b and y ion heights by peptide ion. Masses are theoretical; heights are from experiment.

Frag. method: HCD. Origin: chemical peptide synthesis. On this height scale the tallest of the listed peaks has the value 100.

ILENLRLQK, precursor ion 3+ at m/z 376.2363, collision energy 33
147.113 32 y1
227.175 7 b2
275.171 4 y2
329.224 2 y5++
386.245 14 y6++
388.255 7 y3
450.767 27 y7++
470.261 1 b4
507.309 25 y8++
544.357 19 y4
657.441 29 y5
739.446 10 b6
771.484 100 y6
900.526 57 y7

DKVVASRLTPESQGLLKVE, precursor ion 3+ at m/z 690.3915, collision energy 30
148.060 23 y1
244.129 58 b2
247.129 19 y2
343.198 51 b3
375.224 26 y3
442.266 11 b4
485.788 12 b9++
488.308 10 y4
513.303 5 b5
550.303 11 y10++
598.835 5 b11++
601.392 3 y5
642.351 3 b12++
658.413 10 y6
706.381 4 b13++
734.891 22 b14++
778.936 12 y14++
791.433 23 b15++
814.454 34 y15++
847.975 14 b16++
863.989 100 y16++
869.520 4 b8
873.504 8 y8
912.023 7 b17++
913.523 73 y17++
970.568 11 b9
1099.599 10 y10
1196.663 3 b11

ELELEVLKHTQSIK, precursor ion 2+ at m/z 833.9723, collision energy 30
147.113 16 y1
243.134 53 b2
260.197 10 y2
347.229 24 y3
372.177 68 b3
475.287 14 y4
485.261 18 b4
527.324 8 y9++
576.335 28 y5
591.846 8 y10++
614.303 24 b5
648.388 26 y11++
660.862 3 b11++
704.378 18 b12++
712.909 23 y12++
713.394 100 y6
760.920 11 b13++
769.451 12 y13++
841.489 44 y7
954.573 47 y8
1053.641 37 y9
1182.684 30 y10
1192.657 5 b10
1295.768 13 y11
1320.716 6 b11
1407.748 5 b12
1424.811 8 y12

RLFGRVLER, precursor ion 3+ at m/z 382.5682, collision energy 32
175.119 100 y1
209.126 2 y3++
270.192 19 b2
304.162 26 y2
315.695 32 b5++
336.711 3 y5++
365.222 14 y6++
417.246 71 y3
421.772 15 b7++
438.756 38 y7++
474.282 26 b4
486.293 22 b8++
495.298 84 y8++
516.314 38 y4

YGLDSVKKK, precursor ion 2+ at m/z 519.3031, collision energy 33
147.113 37 y1
221.092 76 b2
275.208 39 y2
295.205 5 y5++
334.176 10 b3
352.719 7 y6++
403.303 32 y3
409.261 32 y7++
437.771 51 y8++
449.203 15 b4
502.371 15 y4
536.235 5 b5
589.403 49 y5
635.304 2 b6
704.430 95 y6
817.514 41 y7
874.536 100 y8
891.493 10 b8

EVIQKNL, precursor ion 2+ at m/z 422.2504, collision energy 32
132.102 24 y1
229.118 49 b2
246.145 24 y2
299.682 6 b5++
308.195 16 y5++
342.202 8 b3
374.240 100 y3
502.298 49 y4
598.356 16 b5
615.382 31 y5
712.399 4 b6

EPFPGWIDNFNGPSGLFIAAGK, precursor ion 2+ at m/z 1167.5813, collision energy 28
147.113 3 y1
204.134 18 y2
227.103 2 b2
275.171 24 y3
346.208 39 y4
374.171 3 b3
459.293 18 y5
606.361 21 y6
714.325 6 b6
719.445 2 y7
776.466 9 y8
827.409 6 b7
903.962 2 y17++
960.551 15 y10
980.999 100 y19++
1017.573 29 y11
1054.534 21 y20++
1056.479 2 b9
1103.060 3 y21++
1131.616 27 y12
1278.684 13 y13
1392.727 18 y14
1507.754 32 y15
1620.838 17 y16
1806.917 2 y17

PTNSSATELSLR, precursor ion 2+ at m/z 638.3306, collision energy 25
175.119 4 y1
199.108 38 b2
288.203 5 y2
313.151 17 b3
375.235 11 y3
400.183 14 b4
487.215 6 b5
488.319 15 y4
539.280 4 y10++
558.252 8 b6
589.804 9 y11++
617.362 10 y5
659.299 1 b7
718.409 34 y6
788.342 2 b8
789.446 43 y7
876.479 49 y8
901.426 4 b9
963.511 42 y9
988.458 1 b10
1077.553 100 y10
1178.601 37 y11

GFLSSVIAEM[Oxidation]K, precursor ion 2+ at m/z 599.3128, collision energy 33
147.113 5 y1
205.097 85 b2
294.148 37 y2
304.160 3 y5++
318.181 27 b3
397.210 2 y7++
405.213 5 b4
423.191 18 y3
492.245 2 b5
494.228 59 y4
591.314 3 b6
607.312 60 y5
706.380 25 y6
793.412 50 y7
880.444 100 y8
993.529 27 y9

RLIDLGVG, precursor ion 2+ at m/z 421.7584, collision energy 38
175.108 7 y2
270.192 3 b2
383.277 6 b3
498.303 100 b4
611.388 17 b5
668.409 96 b6

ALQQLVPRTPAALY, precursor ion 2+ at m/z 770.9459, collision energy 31
182.081 11 y1
185.128 13 b2
295.165 14 y2
313.187 19 b3
396.224 2 y7++
441.246 17 b4
504.303 1 b9++
534.292 5 y5
554.330 21 b5
588.348 4 b11++
623.867 3 b12++
653.398 9 b6
791.441 3 y7
888.494 100 y8
906.552 2 b8
987.562 33 y9
1007.600 4 b9
1100.646 19 y10
1175.690 4 b11
1228.705 14 y11
1246.727 15 b12
1356.763 2 y12
1359.811 3 b13

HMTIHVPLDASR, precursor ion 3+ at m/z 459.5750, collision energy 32
175.119 8 y1
262.151 2 y2
269.107 13 b2
310.652 58 b5++
329.680 32 y6++
333.188 26 y3
360.187 3 b6++
370.154 10 b3
448.215 30 y4
483.238 40 b4
561.299 25 y5
620.297 24 b5
658.352 100 y6
719.366 6 b6
757.420 5 y7

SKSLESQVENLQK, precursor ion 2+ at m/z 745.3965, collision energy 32
147.113 24 y1
216.134 100 b2
275.171 27 y2
303.166 35 b3
388.255 27 y3
416.250 18 b4
502.298 37 y4
545.293 24 b5
551.772 4 b10++
608.314 8 b11++
631.341 45 y5
632.325 14 b6
672.344 4 b12++
701.880 14 y12++
730.409 37 y6
760.384 12 b7
858.468 24 y7
859.452 22 b8
945.500 94 y8
988.495 12 b9
1074.543 65 y9
1102.537 16 b10
1187.627 41 y10
1215.622 16 b11
1274.659 100 y11
1343.680 6 b12